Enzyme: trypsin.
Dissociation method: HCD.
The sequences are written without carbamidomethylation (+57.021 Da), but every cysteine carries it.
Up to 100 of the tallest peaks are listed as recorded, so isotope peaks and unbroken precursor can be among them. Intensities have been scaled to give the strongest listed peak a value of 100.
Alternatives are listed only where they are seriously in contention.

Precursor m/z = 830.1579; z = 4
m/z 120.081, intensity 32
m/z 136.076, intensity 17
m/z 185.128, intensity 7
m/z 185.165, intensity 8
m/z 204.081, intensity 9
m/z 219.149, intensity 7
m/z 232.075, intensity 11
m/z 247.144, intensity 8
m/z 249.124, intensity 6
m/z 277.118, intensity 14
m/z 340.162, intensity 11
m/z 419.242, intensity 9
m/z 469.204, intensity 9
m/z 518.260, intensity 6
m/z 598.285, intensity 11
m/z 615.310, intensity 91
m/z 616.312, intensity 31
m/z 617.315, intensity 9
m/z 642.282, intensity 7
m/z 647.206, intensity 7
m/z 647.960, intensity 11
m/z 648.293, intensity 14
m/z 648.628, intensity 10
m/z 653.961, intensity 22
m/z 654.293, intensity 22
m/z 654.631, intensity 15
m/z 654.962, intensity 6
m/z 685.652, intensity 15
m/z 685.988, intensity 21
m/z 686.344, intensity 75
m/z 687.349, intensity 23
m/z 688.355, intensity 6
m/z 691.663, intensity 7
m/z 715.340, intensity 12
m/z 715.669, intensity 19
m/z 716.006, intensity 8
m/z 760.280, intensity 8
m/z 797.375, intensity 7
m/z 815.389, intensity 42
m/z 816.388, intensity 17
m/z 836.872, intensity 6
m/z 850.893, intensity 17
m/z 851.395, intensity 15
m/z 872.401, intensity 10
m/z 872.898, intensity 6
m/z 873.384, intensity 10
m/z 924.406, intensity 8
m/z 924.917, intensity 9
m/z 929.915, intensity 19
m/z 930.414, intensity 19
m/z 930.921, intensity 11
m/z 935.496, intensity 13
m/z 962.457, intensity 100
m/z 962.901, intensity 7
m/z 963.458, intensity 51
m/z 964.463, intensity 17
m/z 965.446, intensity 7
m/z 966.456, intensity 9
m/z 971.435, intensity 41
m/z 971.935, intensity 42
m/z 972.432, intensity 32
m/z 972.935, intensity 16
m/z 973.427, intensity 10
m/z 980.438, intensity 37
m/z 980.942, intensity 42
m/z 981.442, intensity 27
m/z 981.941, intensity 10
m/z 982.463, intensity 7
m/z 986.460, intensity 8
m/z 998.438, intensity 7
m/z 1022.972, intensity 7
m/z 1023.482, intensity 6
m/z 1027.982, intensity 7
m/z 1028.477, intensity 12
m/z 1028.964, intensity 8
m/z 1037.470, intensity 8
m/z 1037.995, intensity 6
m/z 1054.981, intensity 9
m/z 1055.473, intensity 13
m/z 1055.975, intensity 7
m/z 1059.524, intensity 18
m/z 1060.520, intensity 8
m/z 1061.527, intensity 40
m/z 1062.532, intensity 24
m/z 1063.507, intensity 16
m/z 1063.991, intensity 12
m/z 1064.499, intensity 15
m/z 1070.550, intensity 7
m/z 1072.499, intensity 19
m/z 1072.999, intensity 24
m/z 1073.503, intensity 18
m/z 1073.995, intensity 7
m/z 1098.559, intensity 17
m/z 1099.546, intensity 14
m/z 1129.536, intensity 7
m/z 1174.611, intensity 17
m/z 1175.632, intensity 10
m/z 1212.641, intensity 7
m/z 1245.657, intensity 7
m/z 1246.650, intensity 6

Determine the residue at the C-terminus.
Lysine, i.e. K.

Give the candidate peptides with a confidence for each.
CAGNEDIITLRAEDNADTLALVFEAPNQEK, almost certain, 99%

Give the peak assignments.
120.081,Imm-F
185.128,internal-LA
204.081,a2
219.149,internal-VF-CO
232.075,b2
247.144,internal-VF
249.124,internal-FE-CO
277.118,internal-FE
340.162,internal-PNQ
469.204,internal-PNQE
518.260,y4
598.285,y5-NH3
615.310,y5
616.312,y5 isotope
617.315,y5 2nd isotope
647.206,b6
686.344,y6
687.349,y6 isotope
688.355,y6 2nd isotope
797.375,y7-H2O
815.389,y7
816.388,y7 isotope
872.401,b16 2+
872.898,b16 2+ isotope
873.384,b8
929.915,b17 2+
930.414,b17 2+ isotope
930.921,b17 2+ 2nd isotope
962.457,y8
963.458,y8 isotope
964.463,y8 2nd isotope
971.435,b18-H2O 2+
971.935,b18-H2O 2+ isotope
972.432,b18-H2O 2+ 2nd isotope
972.935,b18-H2O 2+ 3rd isotope
980.438,b18 2+
980.942,b18 2+ isotope
981.442,b18 2+ 2nd isotope
981.941,b18 2+ 3rd isotope
1027.982,b19-H2O 2+
1028.477,b19-NH3 2+
1037.995,y19 2+
1061.527,y9
1062.532,y9 isotope
1063.991,b20-NH3 2+
1064.499,b20-NH3 2+ isotope
1072.499,b20 2+
1072.999,b20 2+ isotope
1073.503,b20 2+ 2nd isotope
1073.995,b20 2+ 3rd isotope
1174.611,y10
1245.657,y11
1246.650,y11 isotope

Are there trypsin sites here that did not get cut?
Cleavage was missed after R11, for a total of 1.

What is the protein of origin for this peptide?
Proliferating cell nuclear antigen (PCNA, P12004), residues 81 to 110.

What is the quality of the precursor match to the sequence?
The theoretical m/z is 830.1543, which gives an error of +4.3 ppm.